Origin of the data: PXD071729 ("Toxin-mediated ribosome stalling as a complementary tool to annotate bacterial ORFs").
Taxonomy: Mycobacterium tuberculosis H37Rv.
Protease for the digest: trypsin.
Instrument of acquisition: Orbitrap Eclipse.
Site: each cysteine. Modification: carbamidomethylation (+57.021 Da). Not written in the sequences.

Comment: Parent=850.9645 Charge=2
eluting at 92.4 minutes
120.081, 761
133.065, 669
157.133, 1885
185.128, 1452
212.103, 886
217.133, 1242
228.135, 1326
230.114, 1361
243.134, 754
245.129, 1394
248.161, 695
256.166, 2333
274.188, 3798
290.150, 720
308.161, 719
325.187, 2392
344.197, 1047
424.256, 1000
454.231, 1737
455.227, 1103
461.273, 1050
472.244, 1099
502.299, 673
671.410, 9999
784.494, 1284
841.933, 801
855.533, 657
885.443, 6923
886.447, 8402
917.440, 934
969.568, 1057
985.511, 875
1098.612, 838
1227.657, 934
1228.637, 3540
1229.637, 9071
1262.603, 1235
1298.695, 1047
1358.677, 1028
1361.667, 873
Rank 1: AIAFAEENAIPINVTK (0.99)
PTMs: none
Calculated mass: 1699.9145 Da
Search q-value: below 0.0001
Residues whose order the peaks leave open: A1-I2, P11-I12, N13-V14, T15-K16
Peak assignments:
ion	m/z
y6	671.410
PIN internal	325.187
b3	256.166
a2	157.133
b2	185.128
y7	784.494
y9	969.568
y4	461.273
y12	1298.695
PINV internal	424.256
b9	917.440
y11	1227.657
y10	1098.612
imm F	120.081
AFA internal	290.150
y2	248.161
y8	855.533
Further peaks fit a co-eluting peptide: QTLEPFVPGGGDLDVR, 2+, precursor 850.44. Ions: b2 230.114, y2 274.188, b4 472.244, y4 502.299, y9 885.443, y12 1228.637